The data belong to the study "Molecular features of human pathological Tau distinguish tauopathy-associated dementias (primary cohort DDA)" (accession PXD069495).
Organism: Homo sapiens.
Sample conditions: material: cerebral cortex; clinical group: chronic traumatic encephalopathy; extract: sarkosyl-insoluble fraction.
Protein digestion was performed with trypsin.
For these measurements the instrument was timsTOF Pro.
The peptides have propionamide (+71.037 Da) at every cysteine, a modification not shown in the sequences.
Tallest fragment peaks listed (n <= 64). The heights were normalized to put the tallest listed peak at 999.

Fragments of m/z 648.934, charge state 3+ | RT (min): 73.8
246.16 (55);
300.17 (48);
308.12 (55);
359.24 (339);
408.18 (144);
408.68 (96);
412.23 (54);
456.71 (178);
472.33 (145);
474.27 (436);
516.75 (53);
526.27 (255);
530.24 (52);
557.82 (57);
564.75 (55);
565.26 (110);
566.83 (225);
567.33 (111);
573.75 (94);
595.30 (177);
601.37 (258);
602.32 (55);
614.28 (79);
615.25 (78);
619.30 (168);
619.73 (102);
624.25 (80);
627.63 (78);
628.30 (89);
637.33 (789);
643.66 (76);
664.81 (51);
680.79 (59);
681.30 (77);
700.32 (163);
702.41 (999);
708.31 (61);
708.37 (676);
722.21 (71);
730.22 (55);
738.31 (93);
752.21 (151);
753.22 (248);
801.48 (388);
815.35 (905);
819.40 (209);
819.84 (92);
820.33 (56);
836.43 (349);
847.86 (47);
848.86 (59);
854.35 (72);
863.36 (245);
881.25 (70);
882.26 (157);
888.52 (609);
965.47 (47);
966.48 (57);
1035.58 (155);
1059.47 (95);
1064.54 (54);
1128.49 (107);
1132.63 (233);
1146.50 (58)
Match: GYSYDLEVEQAYDLAR with an iron(III) ion in place of three protons (+52.911 Da) (unlocalised) 0.90
Protein: Proteasome subunit beta type-5 (PSMB5, P28074)
Taxon: Homo sapiens
Measured neutral mass: 1943.780 Da
Peak identities: {"246.16": "y2", "308.12": "b3", "359.24": "y3", "474.27": "y4", "637.33": "y5", "708.37": "y6", "752.21": "b6", "819.40": "y7-NH3", "836.43": "y7", "881.25": "b7", "965.47": "y8", "966.48": "y8+i", "1064.54": "y9"}